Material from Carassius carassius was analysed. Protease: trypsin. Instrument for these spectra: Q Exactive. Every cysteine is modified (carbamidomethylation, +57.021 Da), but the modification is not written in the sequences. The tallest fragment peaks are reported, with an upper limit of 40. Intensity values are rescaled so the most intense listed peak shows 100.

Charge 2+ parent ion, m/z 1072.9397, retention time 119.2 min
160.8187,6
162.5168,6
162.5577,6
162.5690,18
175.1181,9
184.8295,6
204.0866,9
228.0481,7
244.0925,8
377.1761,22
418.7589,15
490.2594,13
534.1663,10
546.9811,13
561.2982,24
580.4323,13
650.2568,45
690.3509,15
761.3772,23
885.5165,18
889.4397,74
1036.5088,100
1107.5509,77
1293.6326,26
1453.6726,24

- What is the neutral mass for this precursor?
  2143.865 Da, which is the difference m/z − 1.00728 multiplied by 2.

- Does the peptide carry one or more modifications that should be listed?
  None to report.

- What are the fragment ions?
  y1 (175.1181), y3 (377.1761), y4 (490.2594), y5 (561.2982), y6 (690.3509), y7 (761.3772), y9 (889.4397), y10 (1036.5088), y11 (1107.5509), y12 (1293.6326), y13 (1453.6726), b2 (244.0925)

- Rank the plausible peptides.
    DQGSCGSCWAFGAAEAISDR, probability 99%

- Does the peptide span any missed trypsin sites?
  Missed cleavages: none.

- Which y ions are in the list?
  y1, y3, y4, y5, y6, y7, y9, y10, y11, y12 and y13.